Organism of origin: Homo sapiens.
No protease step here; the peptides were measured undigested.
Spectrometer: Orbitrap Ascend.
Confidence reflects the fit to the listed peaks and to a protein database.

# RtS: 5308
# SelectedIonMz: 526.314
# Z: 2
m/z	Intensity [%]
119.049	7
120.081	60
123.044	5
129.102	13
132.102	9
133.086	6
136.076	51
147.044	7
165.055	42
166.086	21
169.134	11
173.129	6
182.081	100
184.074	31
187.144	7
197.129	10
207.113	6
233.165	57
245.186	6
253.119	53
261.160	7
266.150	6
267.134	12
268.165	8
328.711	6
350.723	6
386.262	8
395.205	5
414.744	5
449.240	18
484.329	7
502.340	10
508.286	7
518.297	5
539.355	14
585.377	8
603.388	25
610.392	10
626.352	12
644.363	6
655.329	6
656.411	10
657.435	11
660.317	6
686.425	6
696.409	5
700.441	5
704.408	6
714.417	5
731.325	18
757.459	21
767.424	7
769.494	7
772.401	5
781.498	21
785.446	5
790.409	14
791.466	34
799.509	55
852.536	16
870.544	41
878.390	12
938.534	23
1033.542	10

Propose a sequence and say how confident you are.
IFKLTPVAY
ID confidence: 99%

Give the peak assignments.
182.081 -> y1; 253.119 -> y2; 449.240 -> y4; 791.466 -> y7; 938.534 -> y8; 261.160 -> b2; 502.340 -> b4; 603.388 -> b5; 700.441 -> b6; 350.723 -> b6++; 799.509 -> b7; 870.544 -> b8; 484.329 -> b4-H2O; 585.377 -> b5-H2O; 781.498 -> b7-H2O; 852.536 -> b8-H2O; 233.165 -> a2; 169.134 -> int(PV-CO); 197.129 -> int(PV); 268.165 -> int(PVA); 120.081 -> imm. F; 136.076 -> imm. Y